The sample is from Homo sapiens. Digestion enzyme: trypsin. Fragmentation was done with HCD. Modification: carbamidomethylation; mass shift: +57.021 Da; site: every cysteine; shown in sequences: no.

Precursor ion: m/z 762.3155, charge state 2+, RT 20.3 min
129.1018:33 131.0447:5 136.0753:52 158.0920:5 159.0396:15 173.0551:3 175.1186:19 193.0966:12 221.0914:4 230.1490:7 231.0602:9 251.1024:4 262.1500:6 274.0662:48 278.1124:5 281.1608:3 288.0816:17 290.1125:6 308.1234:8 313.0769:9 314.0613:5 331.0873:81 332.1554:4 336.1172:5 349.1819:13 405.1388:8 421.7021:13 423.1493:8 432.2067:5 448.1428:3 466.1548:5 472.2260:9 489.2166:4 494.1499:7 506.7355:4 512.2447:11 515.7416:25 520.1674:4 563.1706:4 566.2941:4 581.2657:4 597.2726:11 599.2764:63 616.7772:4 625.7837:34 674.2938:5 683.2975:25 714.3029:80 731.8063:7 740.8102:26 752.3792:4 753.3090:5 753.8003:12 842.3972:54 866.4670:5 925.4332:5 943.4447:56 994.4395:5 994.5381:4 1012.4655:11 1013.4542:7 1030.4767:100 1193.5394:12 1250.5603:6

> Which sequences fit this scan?
[Carbamyl]-DDGYSTKDSYSSR [0.99]

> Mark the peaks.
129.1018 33 none
131.0447 5 a1
136.0753 52 immonium Y
158.0920 5 y1-NH3
159.0396 15 b1
173.0551 3 internal DG
175.1186 19 y1
193.0966 12 internal GY-CO
221.0914 4 internal GY
230.1490 7 internal TK
231.0602 9 none
251.1024 4 internal YS
262.1500 6 y2
274.0662 48 b2
278.1124 5 none
281.1608 3 none
288.0816 17 none
290.1125 6 internal GYS-H2O
308.1234 8 internal GYS
313.0769 9 b3-H2O
314.0613 5 none
331.0873 81 b3
332.1554 4 y3-NH3
336.1172 5 internal DGY
349.1819 13 y3
405.1388 8 none
421.7021 13 y7++
423.1493 8 internal DGYS
432.2067 5 internal STKD
448.1428 3 none
466.1548 5 a4
472.2260 9 y8++
489.2166 4 none
494.1499 7 b4
506.7355 4 y9-H2O++
512.2447 11 y4
515.7416 25 y9++
520.1674 4 none
563.1706 4 b5-H2O
566.2941 4 none
581.2657 4 y5-H2O
597.2726 11 y10++
599.2764 63 y5
616.7772 4 y11-H2O++
625.7837 34 y11++
674.2938 5 y12-H2O++
683.2975 25 y12++
714.3029 80 y6
731.8063 7 none
740.8102 26 none
752.3792 4 none
753.3090 5 p-H2O++
753.8003 12 p-NH3++
842.3972 54 y7
866.4670 5 none
925.4332 5 y8-H2O
943.4447 56 y8
994.4395 5 none
994.5381 4 none
1012.4655 11 y9-H2O
1013.4542 7 y9-NH3
1030.4767 100 y9
1193.5394 12 y10
1250.5603 6 y11

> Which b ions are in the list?
b1, b2, b3 and b4.